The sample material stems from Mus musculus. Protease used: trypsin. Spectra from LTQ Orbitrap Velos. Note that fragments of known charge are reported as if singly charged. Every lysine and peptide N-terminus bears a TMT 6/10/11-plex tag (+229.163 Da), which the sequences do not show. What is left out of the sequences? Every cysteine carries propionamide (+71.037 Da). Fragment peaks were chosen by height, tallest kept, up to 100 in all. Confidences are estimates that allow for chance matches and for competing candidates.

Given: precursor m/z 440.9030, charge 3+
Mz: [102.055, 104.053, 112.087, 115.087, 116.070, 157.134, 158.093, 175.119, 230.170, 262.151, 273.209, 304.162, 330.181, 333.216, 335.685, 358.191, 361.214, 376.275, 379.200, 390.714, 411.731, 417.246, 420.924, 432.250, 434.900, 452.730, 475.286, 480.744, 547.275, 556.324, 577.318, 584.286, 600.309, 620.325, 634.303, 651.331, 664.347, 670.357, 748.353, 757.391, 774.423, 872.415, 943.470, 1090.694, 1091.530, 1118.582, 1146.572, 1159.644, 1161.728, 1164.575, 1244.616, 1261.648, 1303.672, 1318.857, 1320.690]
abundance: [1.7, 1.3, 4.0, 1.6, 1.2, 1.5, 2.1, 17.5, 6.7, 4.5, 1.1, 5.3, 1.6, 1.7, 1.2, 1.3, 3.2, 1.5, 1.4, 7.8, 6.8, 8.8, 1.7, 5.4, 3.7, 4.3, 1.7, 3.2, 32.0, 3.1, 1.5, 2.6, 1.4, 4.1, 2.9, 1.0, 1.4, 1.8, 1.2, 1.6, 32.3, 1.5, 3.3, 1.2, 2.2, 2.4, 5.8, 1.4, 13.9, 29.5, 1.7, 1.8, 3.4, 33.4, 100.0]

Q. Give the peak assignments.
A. y1 = 175.119, y2 = 304.162, y3 = 417.246, y6 = 774.423, y8++ = 480.744, b1 = 361.214, b2 = 432.250, b3 = 547.275, b4 = 634.303, b5 = 748.353, b6++ = 452.730, b8 = 1146.572, y1-NH3 = 158.093, y4-NH3 = 556.324, y5-NH3 = 670.357, y5-NH3++ = 335.685, y6-NH3 = 757.391, y6-NH3++ = 379.200, y7-NH3 = 872.415, y8-NH3 = 943.470, a1 = 333.216, a8 = 1118.582, p-H2O+++ = 434.900, p = 1320.690, imm E = 102.055, imm M = 104.053, imm R-NH3 = 112.087, whole tag = 230.170

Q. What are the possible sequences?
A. MADSNRLER (prob. 99%)